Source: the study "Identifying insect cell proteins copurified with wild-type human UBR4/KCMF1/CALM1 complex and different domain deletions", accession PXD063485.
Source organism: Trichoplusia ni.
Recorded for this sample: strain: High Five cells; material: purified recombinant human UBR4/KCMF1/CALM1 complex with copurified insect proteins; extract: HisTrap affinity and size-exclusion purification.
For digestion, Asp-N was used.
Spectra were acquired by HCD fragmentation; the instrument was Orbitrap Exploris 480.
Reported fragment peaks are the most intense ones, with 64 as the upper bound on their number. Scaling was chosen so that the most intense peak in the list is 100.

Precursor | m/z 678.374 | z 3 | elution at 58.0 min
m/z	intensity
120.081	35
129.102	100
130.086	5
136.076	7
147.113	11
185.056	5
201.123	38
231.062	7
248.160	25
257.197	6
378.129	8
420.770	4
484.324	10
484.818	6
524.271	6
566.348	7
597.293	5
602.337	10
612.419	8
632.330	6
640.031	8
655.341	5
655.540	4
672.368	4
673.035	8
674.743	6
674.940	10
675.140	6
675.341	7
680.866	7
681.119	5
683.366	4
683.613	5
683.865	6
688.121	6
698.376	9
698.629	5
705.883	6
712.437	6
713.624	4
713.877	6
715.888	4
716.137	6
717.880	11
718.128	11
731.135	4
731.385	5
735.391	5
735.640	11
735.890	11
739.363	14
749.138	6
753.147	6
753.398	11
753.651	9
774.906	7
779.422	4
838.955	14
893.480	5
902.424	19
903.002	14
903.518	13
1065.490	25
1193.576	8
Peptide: DIKKNLKKYYSQFETK
Reliability: near certain
Formula: C94H149N23O27
Monoisotopic mass: 2032.0993 Da
Cleavages seen: 13 of 15
Protein: Eukaryotic translation initiation factor 3 subunit B (LOC113494682, A0A7E5VL21)
Location: 604-619
Taxon: Trichoplusia ni
Measured neutral mass: 2032.100 Da
Order taken from the database: S11-Q12, F13-E14
Assignments:
120.081	35	imm F
129.102	100	y1-H2O
130.086	5	y1-NH3
136.076	7	imm Y
147.113	11	y1
185.056	5	n/a
201.123	38	a2
231.062	7	n/a
248.160	25	y2
257.197	6	internal-KK
378.129	8	n/a
420.770	4	b7 2+
484.324	10	internal-IKKN
484.818	6	b8 2+
524.271	6	y4
566.348	7	b9 2+
597.293	5	y9 2+
602.337	10	y14 3+
612.419	8	n/a
632.330	6	n/a
640.031	8	y15 3+
655.341	5	n/a
655.540	4	n/a
672.368	4	p-H2O 3+
673.035	8	n/a
674.743	6	n/a
674.940	10	n/a
675.140	6	n/a
675.341	7	n/a
680.866	7	n/a
681.119	5	n/a
683.366	4	n/a
683.613	5	n/a
683.865	6	n/a
688.121	6	n/a
698.376	9	n/a
698.629	5	n/a
705.883	6	n/a
712.437	6	b6
713.624	4	n/a
713.877	6	n/a
715.888	4	n/a
716.137	6	n/a
717.880	11	y11 2+
718.128	11	n/a
731.135	4	n/a
731.385	5	n/a
735.391	5	n/a
735.640	11	n/a
735.890	11	n/a
739.363	14	y6
749.138	6	n/a
753.147	6	n/a
753.398	11	n/a
753.651	9	n/a
774.906	7	y12 2+
779.422	4	n/a
838.955	14	y13 2+
893.480	5	b14 2+
902.424	19	y7
903.002	14	y14 2+
903.518	13	n/a
1065.490	25	y8
1193.576	8	y9